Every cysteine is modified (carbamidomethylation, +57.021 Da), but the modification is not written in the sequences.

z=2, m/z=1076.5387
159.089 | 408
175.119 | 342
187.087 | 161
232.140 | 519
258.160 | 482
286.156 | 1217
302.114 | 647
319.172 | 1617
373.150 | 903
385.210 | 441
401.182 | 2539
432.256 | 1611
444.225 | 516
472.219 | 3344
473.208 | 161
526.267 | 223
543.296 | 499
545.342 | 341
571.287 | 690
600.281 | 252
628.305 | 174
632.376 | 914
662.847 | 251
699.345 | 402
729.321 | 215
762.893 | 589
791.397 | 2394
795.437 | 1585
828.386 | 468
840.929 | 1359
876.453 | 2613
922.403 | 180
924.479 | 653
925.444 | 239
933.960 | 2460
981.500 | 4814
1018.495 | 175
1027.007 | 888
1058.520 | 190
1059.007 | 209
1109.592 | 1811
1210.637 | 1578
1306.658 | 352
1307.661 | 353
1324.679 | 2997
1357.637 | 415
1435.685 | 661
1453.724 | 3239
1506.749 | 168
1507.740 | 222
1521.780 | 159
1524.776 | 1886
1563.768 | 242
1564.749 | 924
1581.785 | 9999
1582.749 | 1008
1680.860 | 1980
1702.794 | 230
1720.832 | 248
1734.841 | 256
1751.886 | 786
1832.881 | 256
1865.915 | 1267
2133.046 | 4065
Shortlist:
1. VWDAVGAENTKGEYSIISGR [confident, 99%]
Molecular formula: C94H146N26O32
Backbone bonds with an ion: 19 of 19
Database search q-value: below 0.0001
Source protein: Anaphase-promoting complex subunit 4-like WD40 domain-containing protein (SMACR_06119, A0A8S8ZWC2)
Position in protein: 84-103
Organism: Sordaria macrospora
Stretches of unproven order: none
Assigned peaks: 175.119 (y1); 232.140 (y2); 319.172 (y3); 432.256 (y4); 545.342 (y5); 632.376 (y6); 795.437 (y7); 924.479 (y8); 981.500 (y9); 1109.592 (y10); 1210.637 (y11); 1324.679 (y12); 662.847 (y12++); 1453.724 (y13); 1524.776 (y14); 762.893 (y14++); 1581.785 (y15); 791.397 (y15++); 1680.860 (y16); 840.929 (y16++); 1751.886 (y17); 876.453 (y17++); 933.960 (y18++); 1027.007 (y19++); 286.156 (b2); 401.182 (b3); 472.219 (b4); 571.287 (b5); 628.305 (b6); 699.345 (b7); 828.386 (b8); 1357.637 (b13); 1720.832 (b16); 1306.658 (y12-H2O); 1307.661 (y12-NH3); 1506.749 (y14-H2O); 1507.740 (y14-NH3); 1563.768 (y15-H2O); 1564.749 (y15-NH3); 1734.841 (y17-NH3); 925.444 (y18-NH3++); 1018.495 (y19-NH3++); 1702.794 (b16-H2O); 258.160 (a2); 444.225 (a4); 543.296 (a5); 302.114 (WD internal); 373.150 (WDA internal); 159.089 (immonium W)

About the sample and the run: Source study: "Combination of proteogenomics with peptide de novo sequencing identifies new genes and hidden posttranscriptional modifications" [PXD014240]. The sample was taken from Sordaria macrospora. Recorded for this sample: strain: R19027 (wild type); genotype: wild type; genome: PRJNA391581; material: mycelium; time: 7 days; medium: BMM liquid medium; method: trypsin digestion, pH 8. Cleaved with trypsin.